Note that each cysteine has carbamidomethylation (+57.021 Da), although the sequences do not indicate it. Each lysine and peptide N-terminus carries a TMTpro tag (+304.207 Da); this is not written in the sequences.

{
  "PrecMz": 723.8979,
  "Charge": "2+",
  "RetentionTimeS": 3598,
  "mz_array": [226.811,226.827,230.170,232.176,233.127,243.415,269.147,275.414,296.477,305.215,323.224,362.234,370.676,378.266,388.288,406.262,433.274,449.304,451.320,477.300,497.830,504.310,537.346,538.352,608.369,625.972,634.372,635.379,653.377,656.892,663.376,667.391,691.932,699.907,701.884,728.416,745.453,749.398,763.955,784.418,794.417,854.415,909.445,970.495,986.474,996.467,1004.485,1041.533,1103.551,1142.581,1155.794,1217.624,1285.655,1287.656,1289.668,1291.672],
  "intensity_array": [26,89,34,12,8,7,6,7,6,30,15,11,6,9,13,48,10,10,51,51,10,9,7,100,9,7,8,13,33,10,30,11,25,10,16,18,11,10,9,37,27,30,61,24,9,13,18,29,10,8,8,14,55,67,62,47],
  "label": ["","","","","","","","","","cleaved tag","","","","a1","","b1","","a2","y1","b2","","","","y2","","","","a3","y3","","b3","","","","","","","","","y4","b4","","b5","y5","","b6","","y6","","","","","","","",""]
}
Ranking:
- TAWMDSK [0.99]
Modifications: only the fixed ones | Precursor error: -1.5 ppm | Cleavages seen: 6 of 6 | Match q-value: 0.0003

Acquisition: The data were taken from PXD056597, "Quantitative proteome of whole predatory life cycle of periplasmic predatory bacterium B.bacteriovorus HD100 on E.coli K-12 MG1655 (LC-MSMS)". Taxonomy: Bdellovibrio bacteriovorus HD100. The digesting enzyme was trypsin. Data were collected on Orbitrap Fusion Lumos.